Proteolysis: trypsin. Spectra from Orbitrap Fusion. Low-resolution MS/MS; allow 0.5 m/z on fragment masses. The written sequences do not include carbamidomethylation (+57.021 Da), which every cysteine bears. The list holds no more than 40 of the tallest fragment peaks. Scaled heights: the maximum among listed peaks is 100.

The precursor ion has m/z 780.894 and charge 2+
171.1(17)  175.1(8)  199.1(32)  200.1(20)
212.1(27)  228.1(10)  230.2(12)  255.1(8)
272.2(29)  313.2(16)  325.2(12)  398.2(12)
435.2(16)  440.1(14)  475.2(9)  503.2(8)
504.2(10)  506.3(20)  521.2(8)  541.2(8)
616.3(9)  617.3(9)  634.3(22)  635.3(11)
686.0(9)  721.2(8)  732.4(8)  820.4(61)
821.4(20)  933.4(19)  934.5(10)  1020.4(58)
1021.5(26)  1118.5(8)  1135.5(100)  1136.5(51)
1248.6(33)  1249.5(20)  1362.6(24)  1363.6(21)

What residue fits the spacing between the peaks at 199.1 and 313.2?
The difference is 114.1, which corresponds to asparagine (N), residue mass 114.0.

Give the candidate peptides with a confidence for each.
TPNIDSLWQAYPR - 0.99

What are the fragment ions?
175.1 is y1, 272.2 is y2, 435.2 is y3, 506.3 is y4, 634.3 is y5, 820.4 is y6, 933.4 is y7, 1020.4 is y8, 1135.5 is y9, 1248.6 is y10, 1362.6 is y11, 199.1 is b2, 313.2 is b3, 541.2 is b5, 255.1 is y2-NH3, 616.3 is y5-H2O, 617.3 is y5-NH3, 1118.5 is y9-NH3, 721.2 is y12-H2O^2+, 171.1 is a2, 398.2 is a4, 635.3 is y5 isotope, 821.4 is y6 isotope, 934.5 is y7 isotope, 1021.5 is y8 isotope, 1136.5 is y9 isotope, 1249.5 is y10 isotope, 1363.6 is y11 isotope

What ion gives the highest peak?
The peak at m/z 1135.5 is the ion y9, which here means the last 9 residues (DSLWQAYPR), charge 1+.